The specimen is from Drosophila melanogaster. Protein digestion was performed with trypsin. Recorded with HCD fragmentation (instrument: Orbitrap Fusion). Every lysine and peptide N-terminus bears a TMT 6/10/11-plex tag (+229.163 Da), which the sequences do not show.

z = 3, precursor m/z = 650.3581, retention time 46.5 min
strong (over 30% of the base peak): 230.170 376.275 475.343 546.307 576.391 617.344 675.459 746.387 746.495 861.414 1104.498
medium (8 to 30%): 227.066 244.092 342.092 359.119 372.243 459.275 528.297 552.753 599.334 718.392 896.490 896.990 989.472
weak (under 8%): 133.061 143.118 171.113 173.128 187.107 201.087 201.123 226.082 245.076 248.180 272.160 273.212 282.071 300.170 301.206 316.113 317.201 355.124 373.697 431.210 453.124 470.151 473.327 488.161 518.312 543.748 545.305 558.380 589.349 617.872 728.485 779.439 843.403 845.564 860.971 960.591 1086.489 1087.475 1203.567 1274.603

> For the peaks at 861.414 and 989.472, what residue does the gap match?
Measured gap 128.058 versus residue mass 128.059: a match to glutamine (Q).

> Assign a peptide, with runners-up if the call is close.
AASSAEDQDVAVTVK - secure

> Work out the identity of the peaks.
576.391: y3, 746.387: b6, 376.275: y1, 617.344: b5, 1104.498: b9, 746.495: y5, 475.343: y2, 675.459: y4, 861.414: b7, 546.307: b4, 230.170: intact tag, 244.092: DQ internal, 359.119: DQD internal, 459.275: b3, 227.066: ED-H2O internal, 528.297: b4-H2O, 372.243: b2, 989.472: b8, 599.334: b5-H2O, 718.392: a6, 589.349: a5, 301.206: b1, 845.564: y6, 1203.567: b10, 245.076: ED internal, 488.161: EDQD internal, 1087.475: b9-NH3, 960.591: y7, 843.403: b7-H2O, 143.118: VA-CO internal, 173.128: VT-CO internal, 1274.603: b11, 1086.489: b9-H2O, 171.113: VA internal, 201.123: VT internal, 518.312: a4, 201.087: AE internal, 728.485: y5-H2O, 273.212: a1, 272.160: AVT internal, 558.380: y3-H2O, 316.113: AED internal

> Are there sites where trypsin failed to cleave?
No site was missed.